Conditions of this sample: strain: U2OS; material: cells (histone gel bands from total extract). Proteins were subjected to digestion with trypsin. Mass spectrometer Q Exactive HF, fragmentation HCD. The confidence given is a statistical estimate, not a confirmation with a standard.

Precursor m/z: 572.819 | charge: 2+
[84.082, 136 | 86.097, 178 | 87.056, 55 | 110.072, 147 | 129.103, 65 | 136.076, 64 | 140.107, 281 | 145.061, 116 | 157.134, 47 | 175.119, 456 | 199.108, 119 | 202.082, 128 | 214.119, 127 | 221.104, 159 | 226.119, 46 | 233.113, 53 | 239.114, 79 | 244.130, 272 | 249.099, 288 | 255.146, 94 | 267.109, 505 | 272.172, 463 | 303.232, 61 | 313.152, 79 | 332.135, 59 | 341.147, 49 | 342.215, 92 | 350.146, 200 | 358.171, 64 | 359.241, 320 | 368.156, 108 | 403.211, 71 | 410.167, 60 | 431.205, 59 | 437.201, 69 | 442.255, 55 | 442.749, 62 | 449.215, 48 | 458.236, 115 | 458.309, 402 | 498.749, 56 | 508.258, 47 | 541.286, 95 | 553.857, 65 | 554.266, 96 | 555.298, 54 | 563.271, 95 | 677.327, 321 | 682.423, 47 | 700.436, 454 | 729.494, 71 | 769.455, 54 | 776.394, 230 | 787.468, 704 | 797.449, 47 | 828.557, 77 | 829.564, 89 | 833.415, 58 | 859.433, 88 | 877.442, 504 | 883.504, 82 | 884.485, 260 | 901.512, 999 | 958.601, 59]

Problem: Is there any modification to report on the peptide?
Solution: Yes. The peptide carries the following: propionylation on K9.

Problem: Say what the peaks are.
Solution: 175.119: y1 +R, 359.241: y2 +K[Propionyl], 458.309: y3 +V, 700.436: y5 +EL, 787.468: y6 +S, 901.512: y7 +N, 145.061: b2 +SG, 244.130: b3 +V, 358.171: b4 +N, 342.215: y2-17, 682.423: y5-18, 769.455: y6-18, 883.504: y7-18, 884.485: y7-17, 442.255: y7-18^2, 442.749: y7-17^2, 226.119: b3-18, 341.147: b4-17, 202.082: internal NS, 214.119: internal VN, 86.097: imm(L/I), 87.056: imm(N)

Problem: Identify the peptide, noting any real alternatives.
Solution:
- SGVNSELVK[Propionyl]R (90%)

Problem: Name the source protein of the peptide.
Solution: Protein DEK (DEK, P35659), residues 169 to 178.

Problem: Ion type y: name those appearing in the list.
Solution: y1, y2, y3, y5, y6 and y7.

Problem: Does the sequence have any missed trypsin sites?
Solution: The peptide contains none.

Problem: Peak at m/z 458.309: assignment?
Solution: It is y3 at m/z 458.309: the last 3 residues (VKR), charge 1+.